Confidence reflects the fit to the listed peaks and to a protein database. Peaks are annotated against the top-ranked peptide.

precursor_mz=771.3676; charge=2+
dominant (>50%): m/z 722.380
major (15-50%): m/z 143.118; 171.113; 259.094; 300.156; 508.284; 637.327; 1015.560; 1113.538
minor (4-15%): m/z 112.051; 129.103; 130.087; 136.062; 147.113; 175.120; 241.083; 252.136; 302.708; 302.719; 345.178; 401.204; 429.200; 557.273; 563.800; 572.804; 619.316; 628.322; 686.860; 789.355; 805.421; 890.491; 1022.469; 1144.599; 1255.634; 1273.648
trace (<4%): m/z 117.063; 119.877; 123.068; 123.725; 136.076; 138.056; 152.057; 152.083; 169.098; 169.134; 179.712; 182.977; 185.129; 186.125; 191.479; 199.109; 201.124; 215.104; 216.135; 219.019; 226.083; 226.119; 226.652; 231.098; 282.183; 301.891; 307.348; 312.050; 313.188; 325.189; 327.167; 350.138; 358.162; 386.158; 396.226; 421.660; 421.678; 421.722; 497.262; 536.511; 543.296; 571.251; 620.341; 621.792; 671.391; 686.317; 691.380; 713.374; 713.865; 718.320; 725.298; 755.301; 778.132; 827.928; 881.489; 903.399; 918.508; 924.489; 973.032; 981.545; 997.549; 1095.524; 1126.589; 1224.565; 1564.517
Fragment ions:
147.113 → y1 +K
571.251 → y4 +KES(+79.97)
718.320 → y5 +F
789.355 → y6 +A
903.399 → y7 +N
1113.538 → y9 +PL
557.273 → y9²⁺
621.792 → y10²⁺ +E
686.317 → y11²⁺ +E
171.113 → b2 +AV
300.156 → b3 +E
429.200 → b4 +E
129.103 → y1-H2O
130.087 → y1-NH3
216.135 → y2-H3PO4
345.178 → y3-H3PO4
620.341 → y5-H3PO4
691.380 → y6-H3PO4
805.421 → y7-H3PO4
918.508 → y8-H3PO4
1015.560 → y9-H3PO4
1095.524 → y9-H2O
508.284 → y9-H3PO4²⁺
1144.599 → y10-H3PO4
1224.565 → y10-H2O
572.804 → y10-H3PO4²⁺
1273.648 → y11-H3PO4
637.327 → y11-H3PO4²⁺
686.860 → y12-H3PO4²⁺
143.118 → a2
401.204 → a4
722.380 → prec-H3PO4²⁺
231.098 → internal EE-CO
241.083 → internal EE-H2O
259.094 → internal EE
325.189 → internal PLN
358.162 → internal VEE
396.226 → internal PLNA
543.296 → internal PLNAF
671.391 → internal PLNAFK
Best hit: AVEEPLNAFKES(+79.97)K
Reliability: firm, 99%
Not ruled out: none close
Modified residues: phosphorylation on S12 | Formula: C65H105N16O25P | Theoretical neutral mass: 1540.7174 Da | Mass error: +2.1 ppm | Matched intensity: 71% | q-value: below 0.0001 | Species: Homo sapiens | Neutral mass: 1540.721 Da | Residues whose order the peaks leave open: A1-V2, P5-L6, K10-S12

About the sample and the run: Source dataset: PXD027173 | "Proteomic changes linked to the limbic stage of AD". Sample origin: Homo sapiens. Protease for the digest: trypsin. Instrument = Q Exactive HF; fragmentation = HCD.